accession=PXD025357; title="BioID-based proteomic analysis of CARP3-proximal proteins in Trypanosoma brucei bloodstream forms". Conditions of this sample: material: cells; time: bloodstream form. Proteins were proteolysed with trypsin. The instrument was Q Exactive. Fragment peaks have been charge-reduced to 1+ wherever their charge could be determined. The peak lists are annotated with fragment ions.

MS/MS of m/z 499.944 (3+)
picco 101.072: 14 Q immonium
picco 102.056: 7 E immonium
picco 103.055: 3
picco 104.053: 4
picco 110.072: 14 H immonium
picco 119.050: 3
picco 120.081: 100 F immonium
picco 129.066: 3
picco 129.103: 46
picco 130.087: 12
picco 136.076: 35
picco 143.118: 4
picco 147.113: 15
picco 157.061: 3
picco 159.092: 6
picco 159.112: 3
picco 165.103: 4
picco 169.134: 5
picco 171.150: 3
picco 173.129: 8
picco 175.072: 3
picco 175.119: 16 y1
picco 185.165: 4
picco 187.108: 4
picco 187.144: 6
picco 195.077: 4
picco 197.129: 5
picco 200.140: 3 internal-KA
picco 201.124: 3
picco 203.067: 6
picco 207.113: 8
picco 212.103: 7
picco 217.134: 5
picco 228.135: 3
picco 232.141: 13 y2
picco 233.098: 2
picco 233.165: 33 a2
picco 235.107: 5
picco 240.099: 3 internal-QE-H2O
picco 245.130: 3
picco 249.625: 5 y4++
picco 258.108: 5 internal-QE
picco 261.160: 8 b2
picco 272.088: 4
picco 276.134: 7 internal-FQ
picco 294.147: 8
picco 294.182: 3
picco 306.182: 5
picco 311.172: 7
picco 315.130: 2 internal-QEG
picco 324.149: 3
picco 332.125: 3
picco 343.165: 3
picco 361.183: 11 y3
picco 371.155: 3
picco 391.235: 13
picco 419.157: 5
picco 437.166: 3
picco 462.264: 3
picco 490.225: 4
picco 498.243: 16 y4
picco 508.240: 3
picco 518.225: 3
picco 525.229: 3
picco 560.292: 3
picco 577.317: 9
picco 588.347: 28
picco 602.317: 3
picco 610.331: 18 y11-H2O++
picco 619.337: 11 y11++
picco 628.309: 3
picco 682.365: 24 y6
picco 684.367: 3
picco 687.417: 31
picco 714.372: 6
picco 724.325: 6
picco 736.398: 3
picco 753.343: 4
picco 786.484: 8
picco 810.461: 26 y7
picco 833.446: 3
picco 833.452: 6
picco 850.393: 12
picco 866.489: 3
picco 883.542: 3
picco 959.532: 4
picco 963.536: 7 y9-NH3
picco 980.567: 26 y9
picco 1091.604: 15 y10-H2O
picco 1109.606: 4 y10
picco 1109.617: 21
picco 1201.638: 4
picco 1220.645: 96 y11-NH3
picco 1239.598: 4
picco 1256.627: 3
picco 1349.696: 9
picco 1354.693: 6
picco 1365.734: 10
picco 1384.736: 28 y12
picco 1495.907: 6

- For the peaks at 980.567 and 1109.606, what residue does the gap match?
  The match is glutamate (E): gap 129.039, residue mass 129.043.

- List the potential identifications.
  1) LFQEGLKALHEGR, probability 99%

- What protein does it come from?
  Sodium stibogluconate resistance protein (Tb07.27E10.660, Q57ZF5), residues 15 to 27.

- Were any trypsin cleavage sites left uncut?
  The peptide has 1, after K7.